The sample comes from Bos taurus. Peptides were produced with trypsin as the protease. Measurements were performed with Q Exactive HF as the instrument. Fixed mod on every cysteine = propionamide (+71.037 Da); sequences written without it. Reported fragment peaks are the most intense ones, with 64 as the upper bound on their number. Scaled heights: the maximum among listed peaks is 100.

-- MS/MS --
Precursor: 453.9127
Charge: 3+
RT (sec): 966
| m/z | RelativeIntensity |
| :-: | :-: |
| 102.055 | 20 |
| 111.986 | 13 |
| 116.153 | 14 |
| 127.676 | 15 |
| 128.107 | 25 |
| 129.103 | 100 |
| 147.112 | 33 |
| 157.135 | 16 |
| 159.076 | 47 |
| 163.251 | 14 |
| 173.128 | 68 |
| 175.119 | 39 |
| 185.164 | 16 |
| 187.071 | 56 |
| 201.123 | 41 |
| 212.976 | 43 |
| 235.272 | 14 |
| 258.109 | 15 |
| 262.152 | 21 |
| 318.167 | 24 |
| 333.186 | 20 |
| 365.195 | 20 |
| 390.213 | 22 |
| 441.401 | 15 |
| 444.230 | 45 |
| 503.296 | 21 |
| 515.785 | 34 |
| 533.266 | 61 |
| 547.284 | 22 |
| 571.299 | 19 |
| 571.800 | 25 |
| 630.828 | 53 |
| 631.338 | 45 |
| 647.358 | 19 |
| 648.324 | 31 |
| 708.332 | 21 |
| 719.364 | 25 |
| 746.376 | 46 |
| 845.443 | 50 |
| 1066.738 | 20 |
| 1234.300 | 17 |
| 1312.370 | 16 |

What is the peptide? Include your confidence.
VTEGKVDQIQSR
Certainty: 0.99
Competing matches: nothing close

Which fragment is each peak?
175.12 = y1 | 262.15 = y2 | 390.21 = y3 | 503.30 = y4 | 746.38 = y6 | 845.44 = y7 | 515.79 = y9^2+ | 630.83 = y11^2+ | 201.12 = b2 | 365.20 = b7^2+ | 571.30 = y10-18^2+ | 571.80 = y10-17^2+ | 173.13 = a2 | 102.06 = imm. E

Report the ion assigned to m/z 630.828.
m/z 630.828 is due to y11^2+, that is, the last 11 residues (TEGKVDQIQSR), charge 2+.

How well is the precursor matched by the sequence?
The m/z calculates to 453.9124, so the error is +0.6 ppm.